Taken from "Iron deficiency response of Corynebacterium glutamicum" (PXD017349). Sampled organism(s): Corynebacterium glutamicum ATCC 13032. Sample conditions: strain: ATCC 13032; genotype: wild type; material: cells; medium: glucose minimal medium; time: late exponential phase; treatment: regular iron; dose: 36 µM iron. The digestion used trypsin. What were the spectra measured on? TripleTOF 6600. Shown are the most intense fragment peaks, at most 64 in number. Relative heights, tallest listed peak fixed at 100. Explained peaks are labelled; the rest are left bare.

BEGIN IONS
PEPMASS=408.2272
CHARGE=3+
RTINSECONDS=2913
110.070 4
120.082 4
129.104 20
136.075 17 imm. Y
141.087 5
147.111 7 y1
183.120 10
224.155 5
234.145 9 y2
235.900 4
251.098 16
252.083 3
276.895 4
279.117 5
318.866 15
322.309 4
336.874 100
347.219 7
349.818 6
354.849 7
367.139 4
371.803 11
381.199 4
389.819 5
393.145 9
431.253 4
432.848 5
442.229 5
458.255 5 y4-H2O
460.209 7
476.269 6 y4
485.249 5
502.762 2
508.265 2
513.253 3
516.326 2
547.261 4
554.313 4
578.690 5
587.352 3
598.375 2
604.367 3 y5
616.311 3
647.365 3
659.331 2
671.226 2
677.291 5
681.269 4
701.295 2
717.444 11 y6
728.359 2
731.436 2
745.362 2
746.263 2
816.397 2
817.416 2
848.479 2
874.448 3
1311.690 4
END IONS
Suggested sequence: LNDYLKELSK [90%]
Formula: C55H91N13O18
Calculated monoisotopic mass: 1221.6605 Da
Error: -0.6 ppm
Bonds covered: 5 of 9
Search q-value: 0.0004
Protein's organism: Corynebacterium glutamicum
Measured neutral mass: 1221.660 Da